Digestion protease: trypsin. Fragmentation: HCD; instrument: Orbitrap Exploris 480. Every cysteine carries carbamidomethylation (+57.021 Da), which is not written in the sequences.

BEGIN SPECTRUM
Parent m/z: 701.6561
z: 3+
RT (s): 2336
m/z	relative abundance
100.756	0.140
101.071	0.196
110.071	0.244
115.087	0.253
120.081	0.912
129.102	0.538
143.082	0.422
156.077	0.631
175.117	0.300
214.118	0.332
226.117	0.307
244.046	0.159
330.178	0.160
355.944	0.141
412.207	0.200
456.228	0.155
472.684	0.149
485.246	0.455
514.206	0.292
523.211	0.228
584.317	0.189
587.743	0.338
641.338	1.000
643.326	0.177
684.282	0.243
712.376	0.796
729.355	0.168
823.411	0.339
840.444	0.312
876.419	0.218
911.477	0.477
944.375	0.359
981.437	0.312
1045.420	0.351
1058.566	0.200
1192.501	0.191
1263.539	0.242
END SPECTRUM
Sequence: AAAACHSGM[Oxidation]ATFAQAGVSNKH
Chance of being right: 99%
Also possible: none found
Formula: C86H135N29O29S2; Precursor error: +2.0 ppm; Intensity explained: 75%; Bonds covered: 11 of 20; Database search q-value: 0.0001; Precursor neutral mass: 2101.946 Da
Ion assignments: imm Q = 101.071 | imm H = 110.071 | a2 = 115.087 | imm F = 120.081 | b2 = 143.082 | y1 = 156.077 | b3 = 214.118 | int. SNK = 330.178 | y8-NH3^2 = 412.207 | b10^2 = 472.684 | y4 = 485.246 | b11-H2O^2 = 514.206 | b11^2 = 523.211 | y5 = 584.317 | b12-H2O^2 = 587.743 | y6 = 641.338 | y7 = 712.376 | y8-NH3 = 823.411 | y8 = 840.444 | y9 = 911.477 | b10 = 944.375 | b11 = 1045.420 | b12 = 1192.501 | b13 = 1263.539